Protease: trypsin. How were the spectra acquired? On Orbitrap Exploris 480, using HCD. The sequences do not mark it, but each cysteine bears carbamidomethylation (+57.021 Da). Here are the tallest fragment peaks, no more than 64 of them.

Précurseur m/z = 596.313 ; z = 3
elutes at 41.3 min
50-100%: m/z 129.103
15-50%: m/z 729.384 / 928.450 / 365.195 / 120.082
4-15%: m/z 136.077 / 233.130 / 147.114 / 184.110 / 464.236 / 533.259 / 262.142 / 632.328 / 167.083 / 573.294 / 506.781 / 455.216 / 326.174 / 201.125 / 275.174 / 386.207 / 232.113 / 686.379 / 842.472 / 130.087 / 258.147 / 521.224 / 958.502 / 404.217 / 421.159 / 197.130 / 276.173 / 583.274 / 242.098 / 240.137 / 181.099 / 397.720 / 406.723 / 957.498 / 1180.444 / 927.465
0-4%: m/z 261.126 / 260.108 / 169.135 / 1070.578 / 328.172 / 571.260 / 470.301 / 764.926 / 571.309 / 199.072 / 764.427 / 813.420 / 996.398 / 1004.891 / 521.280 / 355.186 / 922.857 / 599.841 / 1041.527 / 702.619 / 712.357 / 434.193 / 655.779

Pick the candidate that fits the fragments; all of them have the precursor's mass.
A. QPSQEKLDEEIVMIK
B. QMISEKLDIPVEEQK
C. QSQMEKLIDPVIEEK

QMISEKLDIPVEEQK, candidate B. Number of matched b and y ions: 1 for A, 13 for B and 2 for C.

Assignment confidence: 0.99
Peak annotations:
147.11	y1
275.17	y2
404.22	y3
533.26	y4
632.33	y5
729.38	y6
365.20	y6++
842.47	y7
957.50	y8
1070.58	y9
599.84	y10++
764.43	y13++
260.11	b2
129.10	y1-H2O
130.09	y1-NH3
258.15	y2-NH3
386.21	y3-H2O
712.36	y6-NH3
242.10	b2-H2O
355.19	b3-H2O
571.26	b5-H2O
813.42	b7-NH3
406.72	b7-H2O++
927.47	b8-H2O
928.45	b8-NH3
464.24	b8-H2O++
1041.53	b9-NH3
232.11	a2
169.14	int(PV-CO)
197.13	int(PV)
201.13	int(IS)
326.17	int(DIP)
455.22	int(PVEE)
470.30	int(KLDI)
583.27	int(PVEEQ)
764.93	y13++ isotope